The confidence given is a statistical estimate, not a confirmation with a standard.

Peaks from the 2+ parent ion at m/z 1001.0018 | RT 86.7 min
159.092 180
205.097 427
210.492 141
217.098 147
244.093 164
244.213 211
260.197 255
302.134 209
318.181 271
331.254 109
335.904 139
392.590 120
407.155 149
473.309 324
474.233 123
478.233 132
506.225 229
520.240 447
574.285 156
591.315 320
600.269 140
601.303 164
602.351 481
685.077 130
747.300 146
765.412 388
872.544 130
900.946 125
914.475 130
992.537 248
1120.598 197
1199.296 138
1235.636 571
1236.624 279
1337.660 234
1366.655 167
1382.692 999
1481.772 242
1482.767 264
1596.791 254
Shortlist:
  FGLSDVFDQNLYENVIK, probability 0.99
PTMs: none | Chemical formula: C92H137N21O29 | Intensity explained: 65% | Protein: Uncharacterized protein (EHI_013240, C4LX90) | Residues: 1260-1276 | Organism: Entamoeba histolytica
Interpreted peaks: 205.097 = b2, 244.093 = internal-DQ, 260.197 = y2, 302.134 = internal-SDV, 318.181 = b3, 407.155 = internal-YEN, 473.309 = y4, 506.225 = internal-YENV, 520.240 = b5, 601.303 = b6-H2O, 602.351 = y5, 765.412 = y6, 992.537 = y8, 1120.598 = y9, 1235.636 = y10, 1382.692 = y11, 1481.772 = y12, 1482.767 = y12 isotope, 1596.791 = y13

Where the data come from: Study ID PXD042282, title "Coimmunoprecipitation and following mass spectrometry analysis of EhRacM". The sample was obtained from Entamoeba histolytica HM-1:IMSS. Experimental condition: strain: HM-1:IMSS; material: trophozoites; genotype: HA-EhRacM overexpression; treatment: DSP crosslinking; medium: BIS medium; extract: anti-HA co-immunoprecipitation eluate. The digest was prepared with trypsin. Instrument = Orbitrap Fusion Lumos.